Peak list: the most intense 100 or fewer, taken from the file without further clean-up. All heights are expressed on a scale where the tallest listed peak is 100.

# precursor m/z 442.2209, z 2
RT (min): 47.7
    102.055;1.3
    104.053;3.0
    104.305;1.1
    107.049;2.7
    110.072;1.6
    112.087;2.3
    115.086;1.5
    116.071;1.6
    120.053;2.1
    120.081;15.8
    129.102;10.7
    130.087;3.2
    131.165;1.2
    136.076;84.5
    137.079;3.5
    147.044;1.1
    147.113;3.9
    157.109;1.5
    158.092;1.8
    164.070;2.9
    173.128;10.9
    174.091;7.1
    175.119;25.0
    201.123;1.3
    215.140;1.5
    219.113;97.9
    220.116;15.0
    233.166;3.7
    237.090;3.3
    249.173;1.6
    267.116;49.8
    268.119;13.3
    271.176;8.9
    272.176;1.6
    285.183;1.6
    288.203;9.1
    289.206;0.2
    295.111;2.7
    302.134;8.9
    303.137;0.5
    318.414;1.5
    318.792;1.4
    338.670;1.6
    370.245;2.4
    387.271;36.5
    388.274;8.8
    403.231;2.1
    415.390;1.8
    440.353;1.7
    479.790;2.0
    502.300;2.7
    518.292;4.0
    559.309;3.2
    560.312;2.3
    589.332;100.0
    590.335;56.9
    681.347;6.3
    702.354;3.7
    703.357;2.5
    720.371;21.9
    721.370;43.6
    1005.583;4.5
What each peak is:
y1+	175.119
y2+	288.203
y3+	387.271
y4+	502.300
y5+	589.332
y6+	720.371
b2+	295.111
y1-H2O+	157.109
y1-NH3+	158.092
y2-NH3+	271.176
y3-NH3+	370.245
y6-H2O+	702.354
a2+	267.116
internal SDV	302.134
immonium M	104.053
immonium R-NH3	112.087
immonium Y	136.076
immonium Y 13C	137.079
a2+ 13C	268.119
y2+ 13C	289.206
internal SDV 13C	303.137
y3+ 13C	388.274
y5+ 13C	590.335
y6-H2O+ 13C	703.357
Candidate: YMSDVLR
Match probability: 0.99
Other candidates: nothing close
Modified residues: none
Elemental formula: C38H62N10O12S
Theoretical neutral mass: 882.4269 Da
Precursor mass error: +0.3 ppm
Share of listed intensity explained: 62%
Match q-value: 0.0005

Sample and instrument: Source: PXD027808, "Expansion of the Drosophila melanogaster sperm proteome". Taxonomy: Drosophila melanogaster. Conditions of this sample: strain: w1118; material: sperm from seminal vesicles; time: 7 days old; medium: cornmeal medium. Digestion was done with trypsin. Spectrometer: Q Exactive.